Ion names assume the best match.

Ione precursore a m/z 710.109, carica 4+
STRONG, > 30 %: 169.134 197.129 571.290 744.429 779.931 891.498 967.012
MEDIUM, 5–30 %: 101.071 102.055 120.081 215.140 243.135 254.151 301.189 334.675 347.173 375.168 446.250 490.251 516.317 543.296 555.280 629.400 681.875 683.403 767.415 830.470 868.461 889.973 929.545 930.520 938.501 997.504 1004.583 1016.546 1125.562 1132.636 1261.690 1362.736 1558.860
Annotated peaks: immonium E = 102.055, immonium F = 120.081, a2 = 215.140, b2 = 243.135, y5 = 683.403, y6 = 830.470, y7 = 929.545
Best candidate: IEESDMYLRPDPDTFVVFPWRPK, toss-up, 60%

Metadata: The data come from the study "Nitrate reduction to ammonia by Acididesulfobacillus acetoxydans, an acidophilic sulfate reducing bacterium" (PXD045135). Origin (species): Acididesulfobacillus acetoxydans. The peptides result from digestion with trypsin. Fragmentation was carried out by HCD, with Orbitrap Exploris 480 as the instrument.